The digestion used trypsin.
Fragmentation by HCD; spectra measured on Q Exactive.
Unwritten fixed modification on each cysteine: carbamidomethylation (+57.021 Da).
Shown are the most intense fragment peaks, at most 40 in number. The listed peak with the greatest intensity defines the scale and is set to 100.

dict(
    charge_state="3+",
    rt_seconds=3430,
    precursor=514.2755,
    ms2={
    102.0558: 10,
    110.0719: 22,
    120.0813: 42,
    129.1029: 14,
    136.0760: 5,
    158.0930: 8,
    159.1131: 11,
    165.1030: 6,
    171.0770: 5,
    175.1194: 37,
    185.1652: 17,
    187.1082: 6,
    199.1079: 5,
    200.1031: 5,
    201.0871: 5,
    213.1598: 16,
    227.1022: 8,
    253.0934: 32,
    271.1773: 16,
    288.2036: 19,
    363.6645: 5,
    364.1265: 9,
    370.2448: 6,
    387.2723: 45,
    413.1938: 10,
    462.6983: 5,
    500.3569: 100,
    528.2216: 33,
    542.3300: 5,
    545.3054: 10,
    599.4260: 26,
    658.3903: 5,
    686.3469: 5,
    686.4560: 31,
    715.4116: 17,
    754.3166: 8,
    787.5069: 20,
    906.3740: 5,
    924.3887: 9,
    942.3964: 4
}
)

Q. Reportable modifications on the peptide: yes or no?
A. Nope.

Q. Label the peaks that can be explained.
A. 175.1194 y1, 288.2036 y2, 387.2723 y3, 500.3569 y4, 599.4260 y5, 686.4560 y6, 787.5069 y7, 413.1938 b3, 528.2216 b4, 754.3166 b6, 942.3964 b8, 158.0930 y1-NH3, 271.1773 y2-NH3, 370.2448 y3-NH3, 924.3887 b8-H2O, 462.6983 b8-H2O^2, 159.1131 int. SV-CO, 185.1652 int. VL-CO, 187.1082 int. SV, 199.1079 int. PE-CO, 213.1598 int. VL, 227.1022 int. PE, 253.0934 int. HD, 102.0558 imm. E, 110.0719 imm. H, 120.0813 imm. F

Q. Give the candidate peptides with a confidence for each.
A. FQHDPETSVLVLR (0.99)

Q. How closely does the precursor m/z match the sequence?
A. Error in ppm: +0.1 (calculated m/z 514.2755).

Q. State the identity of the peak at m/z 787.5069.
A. The signal at m/z 787.5069 is annotated y7: the last 7 residues (TSVLVLR), charge 1+.

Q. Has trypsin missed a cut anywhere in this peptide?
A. None.

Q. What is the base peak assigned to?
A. The signal at m/z 500.3569 corresponds to y4, namely the last 4 residues (LVLR), charge 1+.